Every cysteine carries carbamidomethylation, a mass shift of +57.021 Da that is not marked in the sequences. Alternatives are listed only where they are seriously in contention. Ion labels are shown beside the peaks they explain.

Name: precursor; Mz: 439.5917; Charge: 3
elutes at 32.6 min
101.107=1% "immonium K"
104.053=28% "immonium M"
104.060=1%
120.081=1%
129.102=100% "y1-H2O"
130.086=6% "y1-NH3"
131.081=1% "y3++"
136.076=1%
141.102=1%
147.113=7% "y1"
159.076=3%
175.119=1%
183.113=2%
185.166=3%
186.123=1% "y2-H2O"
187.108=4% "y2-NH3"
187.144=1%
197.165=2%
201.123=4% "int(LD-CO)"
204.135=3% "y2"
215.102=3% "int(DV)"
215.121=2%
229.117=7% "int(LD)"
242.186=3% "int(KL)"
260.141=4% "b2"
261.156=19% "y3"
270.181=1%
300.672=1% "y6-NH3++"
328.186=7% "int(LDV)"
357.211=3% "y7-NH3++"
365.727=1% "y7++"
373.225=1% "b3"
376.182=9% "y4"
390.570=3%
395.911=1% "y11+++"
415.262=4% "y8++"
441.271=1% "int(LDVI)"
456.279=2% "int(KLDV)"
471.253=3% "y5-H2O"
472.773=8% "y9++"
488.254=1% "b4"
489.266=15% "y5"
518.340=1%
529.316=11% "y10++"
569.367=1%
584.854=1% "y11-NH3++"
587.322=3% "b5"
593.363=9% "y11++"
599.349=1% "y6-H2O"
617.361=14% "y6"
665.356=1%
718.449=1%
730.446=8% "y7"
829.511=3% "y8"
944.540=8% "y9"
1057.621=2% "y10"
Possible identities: {"MKLDVIKLDGGK": "very high, 99%"}
Mods: none
Precursor error: -0.1 ppm
Cleavages seen: 11 of 11
Protein: Large ribosomal subunit protein uL4 (rplD, B8H4D5)
Measured neutral mass: 1315.753 Da
Stretches of unproven order: none

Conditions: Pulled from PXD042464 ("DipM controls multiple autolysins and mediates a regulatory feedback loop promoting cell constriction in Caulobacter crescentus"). Sample source (organism): Caulobacter vibrioides. The sample: strain: NA1000 derivative; material: cells; extract: anti-FLAG co-immunoprecipitation after formaldehyde crosslinking. Protein cleavage by trypsin. For these measurements the instrument was Q Exactive Plus and fragmentation was done by HCD.